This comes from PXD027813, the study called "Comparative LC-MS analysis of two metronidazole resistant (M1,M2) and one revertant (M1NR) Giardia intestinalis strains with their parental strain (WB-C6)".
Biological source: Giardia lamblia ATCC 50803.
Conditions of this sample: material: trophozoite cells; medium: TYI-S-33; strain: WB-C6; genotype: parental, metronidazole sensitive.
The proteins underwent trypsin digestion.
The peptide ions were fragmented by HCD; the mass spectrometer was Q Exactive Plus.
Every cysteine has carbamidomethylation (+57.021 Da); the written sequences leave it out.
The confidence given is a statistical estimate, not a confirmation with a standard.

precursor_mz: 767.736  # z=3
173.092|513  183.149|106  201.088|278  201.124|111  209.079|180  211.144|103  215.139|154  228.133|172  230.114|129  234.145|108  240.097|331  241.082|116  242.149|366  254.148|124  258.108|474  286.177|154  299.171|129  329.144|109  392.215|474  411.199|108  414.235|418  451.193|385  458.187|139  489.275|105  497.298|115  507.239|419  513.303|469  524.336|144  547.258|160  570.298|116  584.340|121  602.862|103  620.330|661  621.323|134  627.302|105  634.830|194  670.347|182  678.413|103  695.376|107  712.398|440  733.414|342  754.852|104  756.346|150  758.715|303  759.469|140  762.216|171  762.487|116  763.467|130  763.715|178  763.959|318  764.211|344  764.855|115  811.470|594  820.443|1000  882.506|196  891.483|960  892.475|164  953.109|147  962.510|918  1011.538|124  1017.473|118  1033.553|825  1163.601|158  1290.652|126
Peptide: TALQVAQVAEQEAAASILDSASK
Probability: 99%
Modifications: none
Matched intensity: 68%
Protein match: Ankyrin repeat protein 1 (GL50803_007375, A8BC91)
Organism: Giardia intestinalis
Precursor neutral mass: 2300.186 Da
Residues the ladder does not order: T1-A2, Q11-E12, S20-A21, S22-K23
Marked peaks:
y8	820.443
y9	891.483
y10	962.510
y11	1033.553
y6	620.330
b8	811.470
b2	173.092
int EQ	258.108
y4	392.215
b5	513.303
b7	712.398
y5	507.239
b4	414.235
int LQ	242.149
y7	733.414
int EQ-H2O	240.097
int AE	201.088
b9	882.506
int QV	228.133
b3	286.177
int AEQE	458.187
int AAS	230.114
int QVA	299.171
y13	1290.652
b10	1011.538
b6	584.340
int SI	201.124
int AEQ	329.144
y2	234.145
b7-NH3	695.376